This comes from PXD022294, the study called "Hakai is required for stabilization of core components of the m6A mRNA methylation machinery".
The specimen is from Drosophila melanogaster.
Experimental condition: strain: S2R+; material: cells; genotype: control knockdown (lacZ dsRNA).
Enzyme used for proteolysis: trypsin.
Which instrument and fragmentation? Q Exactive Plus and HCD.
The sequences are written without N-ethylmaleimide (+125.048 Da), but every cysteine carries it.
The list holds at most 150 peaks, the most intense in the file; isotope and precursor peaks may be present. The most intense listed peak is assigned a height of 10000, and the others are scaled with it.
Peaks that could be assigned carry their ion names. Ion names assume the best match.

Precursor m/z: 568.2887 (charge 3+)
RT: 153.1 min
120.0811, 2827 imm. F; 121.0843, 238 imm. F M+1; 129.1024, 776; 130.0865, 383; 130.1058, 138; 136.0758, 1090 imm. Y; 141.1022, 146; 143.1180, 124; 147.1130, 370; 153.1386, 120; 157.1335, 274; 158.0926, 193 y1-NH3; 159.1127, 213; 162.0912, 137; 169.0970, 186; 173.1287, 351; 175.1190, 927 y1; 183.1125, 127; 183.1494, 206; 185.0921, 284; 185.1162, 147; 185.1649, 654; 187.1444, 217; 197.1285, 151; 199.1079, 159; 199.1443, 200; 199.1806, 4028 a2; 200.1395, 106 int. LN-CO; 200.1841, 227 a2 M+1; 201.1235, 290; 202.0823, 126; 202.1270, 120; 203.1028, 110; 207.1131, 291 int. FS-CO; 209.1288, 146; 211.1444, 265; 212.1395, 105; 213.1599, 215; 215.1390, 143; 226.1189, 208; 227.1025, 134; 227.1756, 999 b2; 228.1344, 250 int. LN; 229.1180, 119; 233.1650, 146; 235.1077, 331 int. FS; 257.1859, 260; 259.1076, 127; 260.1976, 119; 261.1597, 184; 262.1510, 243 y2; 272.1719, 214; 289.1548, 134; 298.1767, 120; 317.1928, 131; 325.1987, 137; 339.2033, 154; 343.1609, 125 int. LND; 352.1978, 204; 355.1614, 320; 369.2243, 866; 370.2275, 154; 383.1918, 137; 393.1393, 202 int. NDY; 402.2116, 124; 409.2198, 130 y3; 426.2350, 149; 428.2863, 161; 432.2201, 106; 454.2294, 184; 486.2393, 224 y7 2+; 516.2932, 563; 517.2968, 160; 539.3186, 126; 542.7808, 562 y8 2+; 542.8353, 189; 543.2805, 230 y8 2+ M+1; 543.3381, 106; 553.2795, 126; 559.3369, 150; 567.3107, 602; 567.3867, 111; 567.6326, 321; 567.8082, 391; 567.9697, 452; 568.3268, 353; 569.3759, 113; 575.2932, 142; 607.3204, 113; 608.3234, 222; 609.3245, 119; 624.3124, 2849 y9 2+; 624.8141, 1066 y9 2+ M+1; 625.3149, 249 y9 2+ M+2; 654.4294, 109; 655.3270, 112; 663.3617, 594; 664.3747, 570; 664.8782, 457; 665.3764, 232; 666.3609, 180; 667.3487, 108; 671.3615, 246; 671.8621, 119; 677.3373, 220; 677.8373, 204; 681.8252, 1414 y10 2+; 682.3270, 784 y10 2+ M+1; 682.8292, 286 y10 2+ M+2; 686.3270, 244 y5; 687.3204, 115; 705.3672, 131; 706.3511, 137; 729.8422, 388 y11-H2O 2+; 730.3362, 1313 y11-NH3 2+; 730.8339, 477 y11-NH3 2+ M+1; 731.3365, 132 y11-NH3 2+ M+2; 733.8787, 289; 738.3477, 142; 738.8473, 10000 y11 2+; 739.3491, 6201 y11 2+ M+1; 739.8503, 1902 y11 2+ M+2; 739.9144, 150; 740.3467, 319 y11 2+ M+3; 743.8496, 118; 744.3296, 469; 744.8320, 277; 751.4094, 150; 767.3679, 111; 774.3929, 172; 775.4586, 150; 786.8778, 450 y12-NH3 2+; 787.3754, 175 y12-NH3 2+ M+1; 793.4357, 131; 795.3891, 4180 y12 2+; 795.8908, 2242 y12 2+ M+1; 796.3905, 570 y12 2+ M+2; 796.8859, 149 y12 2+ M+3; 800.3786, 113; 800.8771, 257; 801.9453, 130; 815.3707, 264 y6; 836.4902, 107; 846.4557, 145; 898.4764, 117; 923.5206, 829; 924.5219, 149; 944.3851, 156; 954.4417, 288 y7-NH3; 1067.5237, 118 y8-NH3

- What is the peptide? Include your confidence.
  LLNDYLRENYFSR
Probability: 99%

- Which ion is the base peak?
  m/z: 738.8473 | Ion: y11 2+ | Description: the last 11 residues (NDYLRENYFSR), charge 2+

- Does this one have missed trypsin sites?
  After R7; 1 in total.

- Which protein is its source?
  Protein mahjong (mahj, Q9W2F2), residues 188 to 200.

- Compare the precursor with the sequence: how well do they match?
  The calculated value is m/z 568.2898, and the resulting error is -1.9 ppm.